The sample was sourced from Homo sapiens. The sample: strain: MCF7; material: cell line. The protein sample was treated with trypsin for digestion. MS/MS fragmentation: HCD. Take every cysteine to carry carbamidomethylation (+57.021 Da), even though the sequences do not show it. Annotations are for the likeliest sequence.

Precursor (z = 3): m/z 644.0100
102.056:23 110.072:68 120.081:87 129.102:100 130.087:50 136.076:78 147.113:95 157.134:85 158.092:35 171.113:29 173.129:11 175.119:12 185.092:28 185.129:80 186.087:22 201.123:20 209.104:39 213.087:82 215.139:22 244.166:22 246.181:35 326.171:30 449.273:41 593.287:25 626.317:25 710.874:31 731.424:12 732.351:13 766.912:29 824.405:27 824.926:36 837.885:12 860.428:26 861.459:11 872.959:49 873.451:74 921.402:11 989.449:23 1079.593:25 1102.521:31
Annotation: 102.056 is immonium E, 129.102 is y1-18, 130.087 is y1-17, 147.113 is y1, 157.134 is a2, 173.129 is y3^2+, 185.129 is b2, 246.181 is y2, 326.171 is internal PDL, 731.424 is y7, 766.912 is y14^2+, 872.959 is y16^2+
Best match: IAPDLTSQDKEDIASVVK isolated at M+1
Match probability: 85%
Also possible: IAPDLTSQ(+0.98)DKEDIASVVK, probability 5%
The extra dalton could be deamidation or an isotope peak.
PTMs: none | Molecular formula: C83H141N21O31 | Theoretical neutral mass: 1928.0102 Da | Share of listed intensity explained: 39% | Cleavages seen: 6 of 17 | Protein match: Dihydroorotate dehydrogenase (quinone), mitochondrial (DHODH, Q02127) | Taxon: Homo sapiens | Residues whose order the peaks leave open: I1-A2, P3-D4, L5-E11, D12-S15